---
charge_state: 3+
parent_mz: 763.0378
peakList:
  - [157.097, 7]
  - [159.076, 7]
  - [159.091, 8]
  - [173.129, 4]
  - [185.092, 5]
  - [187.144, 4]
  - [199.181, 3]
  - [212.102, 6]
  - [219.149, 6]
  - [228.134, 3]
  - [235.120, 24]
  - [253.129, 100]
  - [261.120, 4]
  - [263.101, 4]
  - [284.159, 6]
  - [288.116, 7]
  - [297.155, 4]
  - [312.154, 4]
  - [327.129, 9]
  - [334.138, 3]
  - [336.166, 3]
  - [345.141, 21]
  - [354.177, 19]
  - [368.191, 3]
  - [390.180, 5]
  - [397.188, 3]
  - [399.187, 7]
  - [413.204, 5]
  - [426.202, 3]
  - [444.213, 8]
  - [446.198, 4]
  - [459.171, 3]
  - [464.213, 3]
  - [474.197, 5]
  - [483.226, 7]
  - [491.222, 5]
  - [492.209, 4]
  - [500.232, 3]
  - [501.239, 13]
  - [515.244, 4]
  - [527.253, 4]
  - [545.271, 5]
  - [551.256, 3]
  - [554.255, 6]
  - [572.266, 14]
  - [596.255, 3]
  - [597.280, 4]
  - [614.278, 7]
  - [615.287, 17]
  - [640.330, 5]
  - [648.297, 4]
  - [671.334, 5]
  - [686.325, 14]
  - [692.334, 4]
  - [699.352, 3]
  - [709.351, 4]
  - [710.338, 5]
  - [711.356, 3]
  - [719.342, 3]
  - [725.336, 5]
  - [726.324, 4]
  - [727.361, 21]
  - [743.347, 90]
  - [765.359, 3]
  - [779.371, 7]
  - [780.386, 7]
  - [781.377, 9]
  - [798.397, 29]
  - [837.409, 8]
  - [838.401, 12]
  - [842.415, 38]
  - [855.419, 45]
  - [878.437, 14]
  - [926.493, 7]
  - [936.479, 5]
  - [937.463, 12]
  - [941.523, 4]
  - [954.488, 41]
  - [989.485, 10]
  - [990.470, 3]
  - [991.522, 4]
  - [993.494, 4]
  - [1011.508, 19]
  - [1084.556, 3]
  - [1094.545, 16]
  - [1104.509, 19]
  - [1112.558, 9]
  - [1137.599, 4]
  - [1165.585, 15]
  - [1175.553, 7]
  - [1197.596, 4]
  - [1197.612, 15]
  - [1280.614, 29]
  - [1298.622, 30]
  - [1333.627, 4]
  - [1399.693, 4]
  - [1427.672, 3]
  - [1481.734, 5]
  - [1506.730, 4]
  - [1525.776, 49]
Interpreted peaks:
m/z 253.13: y2
m/z 743.35: y7
m/z 855.42: b9
m/z 954.49: b10
m/z 842.42: y8
m/z 1298.62: b14
m/z 1280.61: b14-H2O
m/z 798.40: b8
m/z 235.12: y2-H2O
m/z 345.14: int(GTAD)
m/z 727.36: b7
m/z 1011.51: b11
m/z 1104.51: y10
m/z 354.18: y3
m/z 615.29: y5
m/z 1094.55: b12-H2O
m/z 1165.59: b13-H2O
m/z 686.33: y6
m/z 838.40: b9-NH3
m/z 937.46: b10-NH3
m/z 989.49: y9
m/z 781.38: b8-NH3
m/z 1112.56: b12
m/z 837.41: y17^2+
m/z 157.10: a2
m/z 399.19: b4
m/z 1175.55: y11
m/z 614.28: b6
m/z 780.39: b8-H2O
m/z 926.49: a10
m/z 288.12: int(TAD)
m/z 159.08: int(GT)
m/z 284.16: b3
m/z 185.09: b2
m/z 936.48: b10-H2O
m/z 725.34: y7-H2O
m/z 710.34: b7-NH3
m/z 413.20: int(PVDT)
m/z 640.33: int(PVDTNL)
m/z 263.10: int(DF)
m/z 1333.63: y13
m/z 709.35: b7-H2O
m/z 726.32: y7-NH3
m/z 312.15: int(PVD)
m/z 597.28: y5-H2O
m/z 993.49: b11-H2O
m/z 500.23: b5
m/z 1084.56: a12
m/z 228.13: int(NL)
m/z 1427.67: b15-H2O
m/z 334.14: int(ADF)
m/z 336.17: y3-H2O
Proposed sequence: SPVDTNLAGVGTADFVGANFTPH
Reliability: almost certain
Modifications: none; Theoretical neutral mass: 2286.0917 Da; Intensity explained: 73%; Bond coverage: 19 of 22; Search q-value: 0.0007; Measured neutral mass: 2286.092 Da

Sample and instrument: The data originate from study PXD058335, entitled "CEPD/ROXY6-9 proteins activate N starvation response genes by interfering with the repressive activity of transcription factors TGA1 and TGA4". Sample source (organism): Arabidopsis thaliana. The sample: strain: Col-0; material: root; treatment: biotin 150 µM, 1 h; extract: streptavidin pull-down of biotinylated proteins. The digestion used trypsin. Recorded on Q Exactive HF. Charge deconvolution was applied to those fragments whose charge was readable.